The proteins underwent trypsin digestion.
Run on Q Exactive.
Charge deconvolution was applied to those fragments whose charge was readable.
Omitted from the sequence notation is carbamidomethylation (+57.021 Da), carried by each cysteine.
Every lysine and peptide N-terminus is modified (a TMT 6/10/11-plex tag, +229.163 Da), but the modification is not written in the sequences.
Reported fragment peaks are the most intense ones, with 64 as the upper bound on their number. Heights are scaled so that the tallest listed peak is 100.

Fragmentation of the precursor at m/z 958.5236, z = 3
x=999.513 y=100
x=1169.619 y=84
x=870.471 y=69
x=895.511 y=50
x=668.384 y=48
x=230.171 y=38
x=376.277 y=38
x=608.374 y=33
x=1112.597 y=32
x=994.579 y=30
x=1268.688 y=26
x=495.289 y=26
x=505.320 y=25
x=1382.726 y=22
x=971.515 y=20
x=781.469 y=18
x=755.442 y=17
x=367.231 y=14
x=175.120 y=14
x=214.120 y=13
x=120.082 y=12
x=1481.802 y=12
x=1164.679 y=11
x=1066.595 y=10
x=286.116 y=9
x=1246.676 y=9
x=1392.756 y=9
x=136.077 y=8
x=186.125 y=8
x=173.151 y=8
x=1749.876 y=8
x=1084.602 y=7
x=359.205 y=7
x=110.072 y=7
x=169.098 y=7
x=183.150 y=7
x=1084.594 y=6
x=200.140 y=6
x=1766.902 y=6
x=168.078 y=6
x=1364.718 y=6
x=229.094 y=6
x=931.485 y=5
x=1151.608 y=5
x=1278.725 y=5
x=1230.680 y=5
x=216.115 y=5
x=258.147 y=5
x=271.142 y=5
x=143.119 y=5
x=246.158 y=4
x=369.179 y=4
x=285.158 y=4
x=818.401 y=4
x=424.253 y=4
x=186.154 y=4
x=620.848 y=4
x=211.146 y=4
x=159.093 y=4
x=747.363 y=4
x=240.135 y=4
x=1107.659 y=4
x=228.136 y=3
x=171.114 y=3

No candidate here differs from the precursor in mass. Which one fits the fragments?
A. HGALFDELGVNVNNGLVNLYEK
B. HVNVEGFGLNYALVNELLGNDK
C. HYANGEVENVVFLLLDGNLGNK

(A)
Looking at matched b and y ions, we get 22 for A, 4 for B and 2 for C.

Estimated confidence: firm, 99%
Fragment assignments:
mz,ion
999.513,b7
1169.619,b9
870.471,b6
895.511,y5
668.384,y3
230.171,whole tag
376.277,y1
608.374,b4
1112.597,b8
994.579,y6
1268.688,b10
495.289,b3
505.320,y2
1382.726,b11
971.515,a7
781.469,y4
755.442,b5
367.231,b1
214.120,int. VN
120.082,immonium F
1481.802,b12
1164.679,y8
286.116,int. NNG
136.077,immonium Y
186.125,int. VN-CO
1749.876,b15-NH3
1084.602,a8
110.072,immonium H
200.140,int. NL-CO
1766.902,b15
1364.718,b11-H2O
229.094,int. NN
1151.608,b9-H2O
1278.725,y9
271.142,int. GVN
143.119,int. LG-CO
285.158,int. NGL
424.253,b2
1107.659,y7
228.136,int. NL
171.114,int. LG